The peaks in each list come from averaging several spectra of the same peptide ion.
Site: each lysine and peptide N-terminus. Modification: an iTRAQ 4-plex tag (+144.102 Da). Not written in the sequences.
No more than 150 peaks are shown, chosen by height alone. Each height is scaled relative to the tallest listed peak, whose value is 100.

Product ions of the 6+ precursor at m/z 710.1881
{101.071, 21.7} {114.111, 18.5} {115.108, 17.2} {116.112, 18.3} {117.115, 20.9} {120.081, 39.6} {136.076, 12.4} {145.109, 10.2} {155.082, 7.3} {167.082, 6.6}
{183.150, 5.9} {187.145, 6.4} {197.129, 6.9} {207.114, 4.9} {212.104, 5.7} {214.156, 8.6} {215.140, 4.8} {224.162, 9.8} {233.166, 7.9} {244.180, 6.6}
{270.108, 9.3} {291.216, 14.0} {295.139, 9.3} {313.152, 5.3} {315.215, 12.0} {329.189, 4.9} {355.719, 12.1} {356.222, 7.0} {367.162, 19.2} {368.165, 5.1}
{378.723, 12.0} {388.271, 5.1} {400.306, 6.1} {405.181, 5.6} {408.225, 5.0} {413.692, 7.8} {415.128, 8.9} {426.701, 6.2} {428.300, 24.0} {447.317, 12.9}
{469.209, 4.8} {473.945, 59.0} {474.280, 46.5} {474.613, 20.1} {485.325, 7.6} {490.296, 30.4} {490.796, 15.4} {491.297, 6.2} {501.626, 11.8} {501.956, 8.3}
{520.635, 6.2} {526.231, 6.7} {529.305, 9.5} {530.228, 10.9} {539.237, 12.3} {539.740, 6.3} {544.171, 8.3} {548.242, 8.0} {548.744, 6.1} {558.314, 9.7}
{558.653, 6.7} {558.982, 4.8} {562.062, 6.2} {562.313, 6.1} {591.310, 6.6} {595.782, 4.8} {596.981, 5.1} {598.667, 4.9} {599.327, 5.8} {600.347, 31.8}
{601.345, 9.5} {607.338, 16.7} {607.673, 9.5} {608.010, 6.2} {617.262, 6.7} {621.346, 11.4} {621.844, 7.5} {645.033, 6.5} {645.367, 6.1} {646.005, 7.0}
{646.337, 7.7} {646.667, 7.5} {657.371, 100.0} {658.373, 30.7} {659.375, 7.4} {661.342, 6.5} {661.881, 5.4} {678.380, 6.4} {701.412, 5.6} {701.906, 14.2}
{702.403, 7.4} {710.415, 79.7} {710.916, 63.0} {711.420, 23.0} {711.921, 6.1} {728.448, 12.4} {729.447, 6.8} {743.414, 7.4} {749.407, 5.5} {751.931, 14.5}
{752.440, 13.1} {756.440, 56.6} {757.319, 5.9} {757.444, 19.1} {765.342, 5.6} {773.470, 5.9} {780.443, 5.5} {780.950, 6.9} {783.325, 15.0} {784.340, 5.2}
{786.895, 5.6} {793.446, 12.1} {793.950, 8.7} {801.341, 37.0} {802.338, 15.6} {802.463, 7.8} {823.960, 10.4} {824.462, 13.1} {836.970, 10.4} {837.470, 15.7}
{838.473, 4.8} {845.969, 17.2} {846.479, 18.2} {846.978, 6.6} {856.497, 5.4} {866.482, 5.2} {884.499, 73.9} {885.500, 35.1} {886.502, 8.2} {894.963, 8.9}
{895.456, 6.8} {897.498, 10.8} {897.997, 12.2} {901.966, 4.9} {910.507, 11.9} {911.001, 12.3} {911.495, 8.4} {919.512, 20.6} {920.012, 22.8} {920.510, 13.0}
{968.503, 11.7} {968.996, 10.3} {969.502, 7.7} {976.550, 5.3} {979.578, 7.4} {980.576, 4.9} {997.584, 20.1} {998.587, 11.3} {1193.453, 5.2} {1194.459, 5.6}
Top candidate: VALGDGVQLPPGDYSTT(ph)PGGTLFSTT(ph)PGGTRIIYDRK - 0.25; else VALGDGVQLPPGDYS(ph)TTPGGTLFSTT(ph)PGGTRIIYDRK - 0.15; else VALGDGVQLPPGDYSTT(ph)PGGTLFSTTPGGT(ph)RIIYDRK - 0.10; else VALGDGVQLPPGDYS(ph)TTPGGTLFSTTPGGT(ph)RIIYDRK - 0.05; else something unlisted - 0.45
Peak annotations (best match): 101.071 -> Q immonium | 114.111 -> tag reporter | 115.108 -> tag reporter | 116.112 -> tag reporter | 117.115 -> tag reporter | 120.081 -> F immonium | 136.076 -> Y immonium | 145.109 -> intact tag | 155.082 -> int(PG) | 187.145 -> int(TL-CO) | 197.129 -> int(TL-H2O) | 212.104 -> int(PGG) | 215.140 -> int(TL) | 224.162 -> y2++ | 244.180 -> b1 | 270.108 -> int(PGD) | 291.216 -> y1 | 313.152 -> int(PGGT) | 315.215 -> b2 | 367.162 -> int(PPGD) | 368.165 -> int(PPGD) isotope | 400.306 -> a3 | 428.300 -> b3 | 447.317 -> y2 | 473.945 -> y11+++ | 474.280 -> y11+++ isotope | 474.613 -> y11+++ 2nd isotope | 485.325 -> b4 | 530.228 -> int(PPGDY) | 596.981 -> y14+++ | 600.347 -> b5 | 601.345 -> b5 isotope | 617.262 -> int(PPGDYS) | 646.005 -> y15+++ | 646.337 -> y15+++ isotope | 646.667 -> y15+++ 2nd isotope | 657.371 -> b6 | 658.373 -> b6 isotope | 659.375 -> b6 2nd isotope | 661.881 -> y10++ | 701.412 -> y11-H2O++ | 701.906 -> y11-NH3++ | 702.403 -> y11-NH3++ isotope | 728.448 -> a7 | 729.447 -> a7 isotope | 751.931 -> y12-H3PO4++ | 752.440 -> y12-H3PO4++ isotope | 756.440 -> b7 | 757.444 -> b7 isotope | 802.463 -> y13-H3PO4++ | 845.969 -> y14-H3PO4++ | 846.479 -> y14-H3PO4++ isotope | 846.978 -> y14-H3PO4++ 2nd isotope | 856.497 -> a8 | 866.482 -> b8-H2O | 884.499 -> b8 | 885.500 -> b8 isotope | 886.502 -> b8 2nd isotope | 894.963 -> y14++ | 895.456 -> y14++ isotope | 919.512 -> y15-H3PO4++ | 920.012 -> y15-H3PO4++ isotope | 920.510 -> y15-H3PO4++ 2nd isotope | 968.503 -> y15++ | 968.996 -> y15++ isotope | 969.502 -> y15++ 2nd isotope | 979.578 -> b9-H2O | 980.576 -> b9-H2O isotope | 997.584 -> b9 | 998.587 -> b9 isotope

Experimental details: The sample was taken from Mus musculus. Fragmentation technique: HCD.